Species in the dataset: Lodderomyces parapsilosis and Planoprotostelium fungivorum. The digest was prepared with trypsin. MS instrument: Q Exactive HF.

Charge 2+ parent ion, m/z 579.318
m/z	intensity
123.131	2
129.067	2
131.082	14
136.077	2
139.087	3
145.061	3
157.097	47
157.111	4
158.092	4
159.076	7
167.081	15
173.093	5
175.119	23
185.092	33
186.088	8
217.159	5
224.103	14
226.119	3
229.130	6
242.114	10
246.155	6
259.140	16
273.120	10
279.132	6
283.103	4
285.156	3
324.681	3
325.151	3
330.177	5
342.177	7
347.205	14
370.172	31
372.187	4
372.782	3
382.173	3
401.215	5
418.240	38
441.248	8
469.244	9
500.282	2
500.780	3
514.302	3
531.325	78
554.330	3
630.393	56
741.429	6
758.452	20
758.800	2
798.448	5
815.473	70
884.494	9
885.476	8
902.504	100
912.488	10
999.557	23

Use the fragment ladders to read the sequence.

The precursor ion at m/z 579.318 carries charge 2+, so its neutral mass is 1156.621 Da.

With water plus a proton (19.018) as the starting point, the y ladder from the C-terminus reads:
y1 175.119: +156.101 = R
y2 246.155: +71.036 = A
y3 347.205: +101.050 = T
y4 418.240: +71.035 = A
y5 531.325: +113.085 = L/I
y6 630.393: +99.068 = V
y7 758.452: +128.059 = Q
y8 815.473: +57.021 = G
y9 902.504: +87.031 = S
y10 999.557: +97.053 = P
MH+ exceeds the last y ion by 158.07, corresponding to tentatively A + S, or G + T, order unknown

Reading, N- to C-terminus: <158.07>PSGQVLATAR (unresolved stretches are given as masses). Any L could be I.

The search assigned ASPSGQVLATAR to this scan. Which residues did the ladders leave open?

AS weighs 158.069, for the gap of 158.07.
Peptide mass: 1156.620 Da (calculated).

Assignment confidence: 99%
Fragment ions:
y(1) +R	175.119
y(2) +A	246.155
y(3) +T	347.205
y(4) +A	418.240
y(5) +L	531.325
y(6) +V	630.393
y(7) +Q	758.452
y(8) +G	815.473
y(9) +S	902.504
y(10) +P	999.557
y(10)++	500.282
b(2) +AS	159.076
y(1)-NH3	158.092
y(2)-NH3	229.130
y(3)-NH3	330.177
y(4)-NH3	401.215
y(5)-NH3	514.302
y(7)-NH3	741.429
y(8)-NH3	798.448
y(9)-H2O	884.494
y(9)-NH3	885.476
b(4)-H2O	325.151
b(5)-H2O	382.173
a(2)	131.082
int. SG	145.061
int. SP-CO	157.097
int. SP-H2O	167.081
int. AT	173.093
int. SP	185.092
int. GQ	186.088
int. PSG-H2O	224.103
int. PSG	242.114
int. SGQ	273.120
int. GQV	285.156
int. PSGQ	370.172
int. SGQV	372.187